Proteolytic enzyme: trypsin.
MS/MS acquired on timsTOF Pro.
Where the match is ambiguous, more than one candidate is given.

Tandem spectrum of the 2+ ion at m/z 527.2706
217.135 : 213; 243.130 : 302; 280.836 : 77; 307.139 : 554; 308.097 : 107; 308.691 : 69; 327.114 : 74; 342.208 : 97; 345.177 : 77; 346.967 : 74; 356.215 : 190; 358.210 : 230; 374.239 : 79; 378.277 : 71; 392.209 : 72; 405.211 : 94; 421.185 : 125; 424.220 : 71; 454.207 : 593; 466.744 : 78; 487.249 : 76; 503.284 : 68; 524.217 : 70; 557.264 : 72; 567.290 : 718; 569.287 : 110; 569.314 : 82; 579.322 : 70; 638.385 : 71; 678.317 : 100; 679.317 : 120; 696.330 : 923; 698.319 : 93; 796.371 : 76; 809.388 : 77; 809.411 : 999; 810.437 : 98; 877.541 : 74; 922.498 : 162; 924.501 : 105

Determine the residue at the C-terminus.
K, that is, lysine.

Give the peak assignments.
809.411: y6, 696.330: y5, 567.290: y4, 454.207: y3, 307.139: y2, 243.130: int. LE, 358.210: b3, 217.135: a2, 356.215: int. LLE, 922.498: y7, 421.185: int. LFC(cam), 678.317: y5-H2O, 405.211: y6^2+, 487.249: b4, 503.284: int. LELF

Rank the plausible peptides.
MLLELFC(cam)K
ID confidence: 0.99

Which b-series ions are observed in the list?
b3 and b4.

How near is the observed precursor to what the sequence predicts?
That is an error of -12.5 ppm, since the calculated m/z is 527.2772.